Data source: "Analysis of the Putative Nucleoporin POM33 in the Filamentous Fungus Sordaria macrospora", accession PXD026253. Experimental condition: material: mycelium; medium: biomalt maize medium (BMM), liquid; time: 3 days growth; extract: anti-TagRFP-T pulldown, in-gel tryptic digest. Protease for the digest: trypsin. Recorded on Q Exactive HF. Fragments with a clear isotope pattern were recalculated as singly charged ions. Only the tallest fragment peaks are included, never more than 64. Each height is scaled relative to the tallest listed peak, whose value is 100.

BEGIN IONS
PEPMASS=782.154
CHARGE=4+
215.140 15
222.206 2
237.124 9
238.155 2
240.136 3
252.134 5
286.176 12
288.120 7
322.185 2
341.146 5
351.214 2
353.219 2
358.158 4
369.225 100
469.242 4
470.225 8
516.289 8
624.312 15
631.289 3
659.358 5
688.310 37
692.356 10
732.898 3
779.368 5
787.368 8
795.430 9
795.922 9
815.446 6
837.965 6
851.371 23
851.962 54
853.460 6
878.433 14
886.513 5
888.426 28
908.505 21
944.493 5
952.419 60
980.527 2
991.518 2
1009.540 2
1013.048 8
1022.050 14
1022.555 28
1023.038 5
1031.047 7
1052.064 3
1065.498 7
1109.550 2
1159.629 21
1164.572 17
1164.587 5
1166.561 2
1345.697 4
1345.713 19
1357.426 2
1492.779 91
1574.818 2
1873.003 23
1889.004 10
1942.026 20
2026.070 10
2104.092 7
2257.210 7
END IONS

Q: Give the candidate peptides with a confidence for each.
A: KPNEPPLVFHWFPIIGSTITYGM[Oxidation]DPPR
How sure: 99%

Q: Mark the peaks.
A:
ion	m/z
internal-TI	215.140
b3-H2O	322.185
internal-PNE	341.146
y3-H2O	351.214
y3	369.225
b4	469.242
y6-CH4SO	624.312
y5	631.289
y6	688.310
b13++	795.430
y7	851.371
b14++	851.962
y8-CH4SO	888.426
b15++	908.505
y8	952.419
b17++	980.527
b18-H2O++	1022.050
b9	1022.555
b18++	1031.047
y9	1065.498
b10	1159.629
y10	1166.561
b11	1345.697
b12	1492.779
b16	1873.003
b17-H2O	1942.026
b20-H2O	2257.210

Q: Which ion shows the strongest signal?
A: Assignment for m/z 369.225: y3, i.e. the last 3 residues (PPR), charge 1+.